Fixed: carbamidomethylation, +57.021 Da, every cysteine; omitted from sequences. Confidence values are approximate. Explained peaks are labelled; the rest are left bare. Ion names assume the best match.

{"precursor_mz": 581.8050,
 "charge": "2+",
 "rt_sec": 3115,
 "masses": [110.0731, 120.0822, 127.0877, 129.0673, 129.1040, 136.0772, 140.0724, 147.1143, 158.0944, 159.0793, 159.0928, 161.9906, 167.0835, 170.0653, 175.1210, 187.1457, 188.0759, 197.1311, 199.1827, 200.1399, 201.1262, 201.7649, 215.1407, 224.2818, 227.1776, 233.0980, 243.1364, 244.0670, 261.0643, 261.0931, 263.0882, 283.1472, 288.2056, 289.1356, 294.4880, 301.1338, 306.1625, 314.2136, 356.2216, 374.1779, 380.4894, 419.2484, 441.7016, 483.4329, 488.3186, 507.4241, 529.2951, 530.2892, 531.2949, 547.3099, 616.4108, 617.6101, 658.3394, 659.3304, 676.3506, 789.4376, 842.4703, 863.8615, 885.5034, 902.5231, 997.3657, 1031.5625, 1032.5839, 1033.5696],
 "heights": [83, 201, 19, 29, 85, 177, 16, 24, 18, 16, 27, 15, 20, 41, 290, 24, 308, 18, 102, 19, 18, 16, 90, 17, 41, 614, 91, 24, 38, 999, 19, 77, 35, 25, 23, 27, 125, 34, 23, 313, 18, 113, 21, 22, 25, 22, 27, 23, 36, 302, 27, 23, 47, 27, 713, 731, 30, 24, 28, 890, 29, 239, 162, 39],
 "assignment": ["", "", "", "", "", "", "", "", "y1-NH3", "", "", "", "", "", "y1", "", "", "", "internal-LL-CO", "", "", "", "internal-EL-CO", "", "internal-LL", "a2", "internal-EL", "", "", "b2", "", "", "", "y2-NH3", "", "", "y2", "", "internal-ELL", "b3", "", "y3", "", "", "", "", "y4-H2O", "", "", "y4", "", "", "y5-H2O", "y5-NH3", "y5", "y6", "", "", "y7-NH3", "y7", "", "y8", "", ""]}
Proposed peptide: MELLEQLMR
Estimated probability: 0.99
Modifications: none; Bonds covered: 8 of 8; Species: Homo sapiens

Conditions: The sample analysed here came from Homo sapiens. Fragmentation: HCD.